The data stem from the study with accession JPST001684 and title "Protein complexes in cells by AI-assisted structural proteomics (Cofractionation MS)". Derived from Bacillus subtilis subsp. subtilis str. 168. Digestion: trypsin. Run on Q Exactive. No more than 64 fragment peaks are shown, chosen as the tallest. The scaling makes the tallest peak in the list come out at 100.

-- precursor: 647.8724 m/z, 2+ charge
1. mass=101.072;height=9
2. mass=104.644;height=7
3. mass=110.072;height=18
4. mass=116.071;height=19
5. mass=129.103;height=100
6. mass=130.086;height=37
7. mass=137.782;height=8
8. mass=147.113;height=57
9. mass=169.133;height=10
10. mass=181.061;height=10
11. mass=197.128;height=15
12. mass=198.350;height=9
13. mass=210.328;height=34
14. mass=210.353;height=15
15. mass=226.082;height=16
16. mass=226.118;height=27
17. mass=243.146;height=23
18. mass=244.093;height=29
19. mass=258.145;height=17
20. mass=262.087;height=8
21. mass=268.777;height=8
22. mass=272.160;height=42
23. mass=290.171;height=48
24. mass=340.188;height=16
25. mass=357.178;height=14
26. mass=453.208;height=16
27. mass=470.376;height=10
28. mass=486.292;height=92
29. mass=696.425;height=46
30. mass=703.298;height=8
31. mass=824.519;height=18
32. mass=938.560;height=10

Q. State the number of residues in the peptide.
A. The peptide has 11 residues.

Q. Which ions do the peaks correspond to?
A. [(101.072, "a1"), (129.103, "y1-18"), (130.086, "y1-17"), (147.113, "y1"), (169.133, "internal-PV-28"), (197.128, "internal-PV"), (226.082, "b2-18"), (243.146, "internal-NK"), (244.093, "b2"), (272.160, "y2-18"), (290.171, "y2"), (340.188, "internal-PVE[+14.0157]"), (357.178, "b3"), (453.208, "b4-18"), (486.292, "y4"), (696.425, "y6"), (824.519, "y7"), (938.560, "y8")]

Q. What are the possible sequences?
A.
  QDLNKPLPVE[+14.0157]K, probable, 90%

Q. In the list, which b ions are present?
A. b2 and b3.

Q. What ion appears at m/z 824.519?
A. The annotation at m/z 824.519 is y7, which stands for the last 7 residues (KPLPVEK), charge 1+.